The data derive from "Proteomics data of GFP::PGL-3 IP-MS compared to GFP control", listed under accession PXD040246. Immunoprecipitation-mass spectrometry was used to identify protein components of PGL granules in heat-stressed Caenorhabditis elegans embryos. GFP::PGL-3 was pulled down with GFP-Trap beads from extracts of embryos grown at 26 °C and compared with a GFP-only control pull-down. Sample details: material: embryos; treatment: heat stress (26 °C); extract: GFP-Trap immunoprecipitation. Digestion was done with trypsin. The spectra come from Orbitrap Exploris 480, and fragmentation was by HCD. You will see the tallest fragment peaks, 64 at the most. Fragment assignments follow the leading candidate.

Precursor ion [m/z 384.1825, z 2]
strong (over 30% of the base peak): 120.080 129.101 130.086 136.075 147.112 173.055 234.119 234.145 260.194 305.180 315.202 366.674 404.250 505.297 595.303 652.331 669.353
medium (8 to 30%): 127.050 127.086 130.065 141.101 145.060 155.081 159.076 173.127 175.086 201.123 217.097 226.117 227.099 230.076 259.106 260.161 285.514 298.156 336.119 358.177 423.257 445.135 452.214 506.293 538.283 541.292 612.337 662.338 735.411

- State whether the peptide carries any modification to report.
  No modifications to list.

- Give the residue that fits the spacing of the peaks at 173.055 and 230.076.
  A difference of 57.021 is observed; it matches glycine (G), residue mass 57.021.

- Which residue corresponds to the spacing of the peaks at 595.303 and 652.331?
  gap=57.028; residue=glycine (G); residue mass=57.021

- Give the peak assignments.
  147.112: y_1
129.101: y_1-18
130.086: y_1-17
136.075: imm Y
260.194: y_2
173.055: b_2
652.331: y_6
595.303: y_5
145.060: a_2
538.283: y_4
423.257: y_3
336.119: internal GDY
230.076: b_3
298.156: y_5(2+)

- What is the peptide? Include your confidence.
  DGGDYLK
P(correct): 0.99